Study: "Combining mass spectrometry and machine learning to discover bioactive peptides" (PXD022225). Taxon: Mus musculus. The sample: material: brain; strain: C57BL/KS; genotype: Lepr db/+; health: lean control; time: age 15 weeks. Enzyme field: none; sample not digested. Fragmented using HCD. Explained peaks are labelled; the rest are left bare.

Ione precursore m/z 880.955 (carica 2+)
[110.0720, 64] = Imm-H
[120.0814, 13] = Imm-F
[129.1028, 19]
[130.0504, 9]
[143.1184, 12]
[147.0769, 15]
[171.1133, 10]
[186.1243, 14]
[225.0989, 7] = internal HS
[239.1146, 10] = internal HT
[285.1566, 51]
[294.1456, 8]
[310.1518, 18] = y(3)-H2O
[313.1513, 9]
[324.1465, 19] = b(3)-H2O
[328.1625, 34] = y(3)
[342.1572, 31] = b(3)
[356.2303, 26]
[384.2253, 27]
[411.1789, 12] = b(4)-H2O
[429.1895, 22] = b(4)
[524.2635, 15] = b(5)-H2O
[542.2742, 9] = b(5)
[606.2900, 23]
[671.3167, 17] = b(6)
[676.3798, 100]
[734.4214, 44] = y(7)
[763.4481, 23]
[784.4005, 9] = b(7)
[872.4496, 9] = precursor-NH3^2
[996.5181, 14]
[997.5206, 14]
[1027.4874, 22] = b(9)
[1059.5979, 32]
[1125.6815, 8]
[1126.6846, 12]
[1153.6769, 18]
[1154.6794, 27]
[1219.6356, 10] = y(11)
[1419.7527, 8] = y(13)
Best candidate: GFHSIELNEPPLVHTA (90%)
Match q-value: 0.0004
Taxon: Mus musculus
Probable second peptide in the scan: VPERAPLPPPVPSQFQ, charge 2, m/z 879.99; its peaks: y(1) 147.0769, y(2) 294.1456, y(5) 606.2900, b(7) 763.4481, y(9) 996.5181, b(11) 1153.6769